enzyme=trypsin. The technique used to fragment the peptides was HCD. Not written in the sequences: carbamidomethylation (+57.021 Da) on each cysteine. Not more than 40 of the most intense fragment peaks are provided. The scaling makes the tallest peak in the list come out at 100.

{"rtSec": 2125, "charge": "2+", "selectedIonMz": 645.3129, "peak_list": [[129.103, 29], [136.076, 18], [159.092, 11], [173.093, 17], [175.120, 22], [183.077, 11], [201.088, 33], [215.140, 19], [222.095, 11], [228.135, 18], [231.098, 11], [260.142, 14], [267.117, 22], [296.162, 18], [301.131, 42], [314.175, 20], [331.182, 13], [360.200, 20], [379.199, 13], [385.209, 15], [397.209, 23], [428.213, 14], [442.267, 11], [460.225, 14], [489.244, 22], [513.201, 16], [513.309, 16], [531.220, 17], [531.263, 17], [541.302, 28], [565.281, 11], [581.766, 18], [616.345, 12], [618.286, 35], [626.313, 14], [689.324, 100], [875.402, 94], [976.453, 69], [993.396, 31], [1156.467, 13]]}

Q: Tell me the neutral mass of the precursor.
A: (m/z − 1.00728) × 2 = 1288.611 Da.

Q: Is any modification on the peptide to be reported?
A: No modification to report.

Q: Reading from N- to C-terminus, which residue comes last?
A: R = arginine.

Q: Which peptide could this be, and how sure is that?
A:
- EALTWAEEGQR | high

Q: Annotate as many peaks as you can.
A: 159.092 imm. W, 173.093 a(2), 175.120 y(1), 183.077 b(2)-H2O, 201.088 b(2), 215.140 internal-LT, 296.162 b(3)-H2O, 301.131 y(5)-NH3++, 314.175 b(3), 360.200 y(3), 397.209 b(4)-H2O, 489.244 y(4), 618.286 y(5), 689.324 y(6), 875.402 y(7), 976.453 y(8)

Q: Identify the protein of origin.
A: Puratrophin-1 (PLEKHG4, Q58EX7), residues 564 to 574.

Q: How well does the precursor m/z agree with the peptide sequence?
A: The computed m/z is 645.3097; the error is therefore +5.0 ppm.

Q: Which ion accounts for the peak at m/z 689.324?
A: Ion y(6) is the peak at m/z 689.324: the last 6 residues (AEEGQR), charge 1+.